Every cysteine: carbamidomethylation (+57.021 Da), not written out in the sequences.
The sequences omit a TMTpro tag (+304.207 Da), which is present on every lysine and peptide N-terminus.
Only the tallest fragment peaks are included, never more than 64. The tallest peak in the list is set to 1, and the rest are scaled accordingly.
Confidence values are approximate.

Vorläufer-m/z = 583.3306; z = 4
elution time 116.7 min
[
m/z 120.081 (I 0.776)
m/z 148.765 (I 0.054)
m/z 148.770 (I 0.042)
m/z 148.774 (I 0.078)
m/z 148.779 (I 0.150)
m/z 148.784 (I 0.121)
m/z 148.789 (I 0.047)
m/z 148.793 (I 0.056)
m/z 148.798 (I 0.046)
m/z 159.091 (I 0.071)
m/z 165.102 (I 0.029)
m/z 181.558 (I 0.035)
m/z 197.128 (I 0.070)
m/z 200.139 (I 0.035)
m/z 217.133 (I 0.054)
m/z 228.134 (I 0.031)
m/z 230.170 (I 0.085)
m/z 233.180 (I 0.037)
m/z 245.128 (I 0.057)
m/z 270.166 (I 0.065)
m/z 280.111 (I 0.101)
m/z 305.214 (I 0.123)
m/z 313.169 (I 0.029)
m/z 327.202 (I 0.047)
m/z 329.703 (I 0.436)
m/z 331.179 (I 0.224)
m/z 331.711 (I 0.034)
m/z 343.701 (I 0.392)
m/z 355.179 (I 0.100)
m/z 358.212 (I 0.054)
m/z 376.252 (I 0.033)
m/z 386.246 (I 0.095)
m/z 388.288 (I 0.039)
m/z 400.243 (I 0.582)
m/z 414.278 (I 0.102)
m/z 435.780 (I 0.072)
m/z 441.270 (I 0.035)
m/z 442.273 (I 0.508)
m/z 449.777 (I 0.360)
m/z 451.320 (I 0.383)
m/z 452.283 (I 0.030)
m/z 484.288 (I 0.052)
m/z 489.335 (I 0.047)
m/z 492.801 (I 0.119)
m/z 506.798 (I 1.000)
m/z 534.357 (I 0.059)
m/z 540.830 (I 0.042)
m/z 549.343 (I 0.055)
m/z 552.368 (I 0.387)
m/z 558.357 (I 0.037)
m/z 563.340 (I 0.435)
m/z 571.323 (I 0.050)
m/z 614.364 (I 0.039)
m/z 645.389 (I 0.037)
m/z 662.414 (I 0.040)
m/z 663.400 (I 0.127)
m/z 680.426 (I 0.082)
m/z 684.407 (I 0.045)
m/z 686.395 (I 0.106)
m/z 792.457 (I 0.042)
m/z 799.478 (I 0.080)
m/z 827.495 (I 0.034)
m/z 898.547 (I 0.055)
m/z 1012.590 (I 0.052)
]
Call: HPFLVNLFACFQTK (high, 99%)
Modified residues: only the fixed ones | Species: Homo sapiens | Order taken from the database: F8-C10
Marked peaks:
* 451.320 = y1
* 552.368 = y2
* 680.426 = y3
* 827.495 = y4
* 442.273 = b1
* 270.166 = b2++
* 686.395 = b3
* 343.701 = b3++
* 799.478 = b4
* 400.243 = b4++
* 898.547 = b5
* 449.777 = b5++
* 1012.590 = b6
* 506.798 = b6++
* 563.340 = b7++
* 534.357 = y2-H2O
* 662.414 = y3-H2O
* 663.400 = y3-NH3
* 331.711 = y3-H2O++
* 414.278 = a1
* 200.139 = internal NL-CO
* 217.133 = internal PF-CO
* 228.134 = internal NL
* 245.128 = internal PF
* 327.202 = internal LVN
* 358.212 = internal PFL
* 571.323 = internal PFLVN
* 684.407 = internal PFLVNL
* 120.081 = imm(F)
* 305.214 = cleaved tag

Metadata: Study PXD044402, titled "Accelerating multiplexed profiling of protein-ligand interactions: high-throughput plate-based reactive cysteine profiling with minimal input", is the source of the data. This sample is of Homo sapiens origin. The study develops a plate-based, low-input, 18-plex TMT reactive cysteine profiling platform and uses it to screen electrophile libraries and covalent drugs for cysteine engagement in native human cell proteomes. Compound-treated lysates are labelled with a desthiobiotin iodoacetamide probe, multiplexed with TMT, enriched on streptavidin and analysed by LC-MS/MS. Recorded for this sample: strain: HEK293T; material: cell lysate; extract: DBIA-labelled cysteine peptides, streptavidin enrichment. Digestion protease: trypsin. Instrument used: Orbitrap Eclipse. Fragmentation used: HCD.